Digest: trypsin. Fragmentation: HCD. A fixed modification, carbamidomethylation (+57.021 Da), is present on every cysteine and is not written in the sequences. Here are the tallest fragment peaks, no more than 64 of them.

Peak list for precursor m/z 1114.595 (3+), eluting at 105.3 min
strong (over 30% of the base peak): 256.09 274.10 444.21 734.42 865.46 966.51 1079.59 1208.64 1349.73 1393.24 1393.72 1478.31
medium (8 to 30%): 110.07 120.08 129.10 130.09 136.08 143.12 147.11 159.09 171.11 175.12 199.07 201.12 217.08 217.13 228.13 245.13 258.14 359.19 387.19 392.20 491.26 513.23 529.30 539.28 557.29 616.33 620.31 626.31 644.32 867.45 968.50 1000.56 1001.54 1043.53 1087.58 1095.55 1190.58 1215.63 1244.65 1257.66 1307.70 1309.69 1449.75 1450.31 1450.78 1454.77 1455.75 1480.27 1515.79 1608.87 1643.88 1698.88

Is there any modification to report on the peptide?
The answer is no.

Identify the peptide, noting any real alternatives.
DTGLGLSPTASLRVFQPFFVELTMPYSVIR, secure, 99%

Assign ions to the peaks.
* 175.12 = y1
* 734.42 = y6
* 865.46 = y7
* 966.51 = y8
* 1079.59 = y9
* 1208.64 = y10
* 1307.70 = y11
* 1454.77 = y12
* 1698.88 = y14
* 1349.73 = y23²⁺
* 1393.24 = y24²⁺
* 1478.31 = y26²⁺
* 217.08 = b2
* 274.10 = b3
* 387.19 = b4
* 444.21 = b5
* 557.29 = b6
* 644.32 = b7
* 1643.88 = b16
* 199.07 = b2-H2O
* 256.09 = b3-H2O
* 539.28 = b6-H2O
* 626.31 = b7-H2O
* 1095.55 = b12-H2O
* 359.19 = a4
* 529.30 = a6
* 616.33 = a7
* 143.12 = int(GL-CO)
* 171.11 = int(GL)
* 201.12 = int(LS)
* 217.13 = int(PF-CO)
* 228.13 = int(GLG)
* 245.13 = int(PF)
* 258.14 = int(GLS)
* 392.20 = int(PFF)
* 491.26 = int(PFFV)
* 620.31 = int(PFFVE)
* 120.08 = F immonium
* 136.08 = Y immonium

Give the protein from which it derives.
Alpha-2-macroglobulin (A2M, Q7SIH1, Bos taurus), residues 777 to 806.